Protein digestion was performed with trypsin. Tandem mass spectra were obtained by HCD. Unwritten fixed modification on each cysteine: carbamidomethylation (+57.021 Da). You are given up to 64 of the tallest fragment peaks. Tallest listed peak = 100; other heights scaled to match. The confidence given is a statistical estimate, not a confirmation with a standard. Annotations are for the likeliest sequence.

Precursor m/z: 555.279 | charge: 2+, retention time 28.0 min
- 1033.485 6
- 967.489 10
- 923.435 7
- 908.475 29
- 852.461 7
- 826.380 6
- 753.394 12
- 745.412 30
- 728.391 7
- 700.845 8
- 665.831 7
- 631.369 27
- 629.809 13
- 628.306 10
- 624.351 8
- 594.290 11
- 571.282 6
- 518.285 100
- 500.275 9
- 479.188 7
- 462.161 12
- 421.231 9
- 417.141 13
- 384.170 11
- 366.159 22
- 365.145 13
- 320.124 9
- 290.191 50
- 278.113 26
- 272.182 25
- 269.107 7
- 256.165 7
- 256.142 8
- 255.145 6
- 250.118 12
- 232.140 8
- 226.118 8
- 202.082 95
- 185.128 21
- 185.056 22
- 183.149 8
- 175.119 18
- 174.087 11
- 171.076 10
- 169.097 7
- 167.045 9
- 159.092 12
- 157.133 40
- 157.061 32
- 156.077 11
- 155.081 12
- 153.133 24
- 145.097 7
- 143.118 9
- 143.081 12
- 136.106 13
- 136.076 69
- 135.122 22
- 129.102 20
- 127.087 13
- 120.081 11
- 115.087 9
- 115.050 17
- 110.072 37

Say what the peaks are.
{"y1 +K[Label:13C(6)]": 153.133, "y2 +H": 290.191, "y3 +M": 421.231, "y4 +P": 518.285, "y5 +L": 631.369, "y6 +N": 745.412, "y7 +Y": 908.475, "b2 +SN": 202.082, "b3 +Y": 365.145, "b4 +N": 479.188, "y1-H2O": 135.122, "y1-NH3": 136.106, "y2-H2O": 272.182, "y4-H2O": 500.275, "y6-NH3": 728.391, "b2-NH3": 185.056, "b4-NH3": 462.161, "a2": 174.087, "int NY-CO": 250.118, "int MH": 269.107, "int NY": 278.113, "int PMH": 366.159, "imm H": 110.072, "imm Y": 136.076}

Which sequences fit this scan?
SNYNLPMHK[Label:13C(6)], almost certain

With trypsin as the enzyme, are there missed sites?
No missed sites.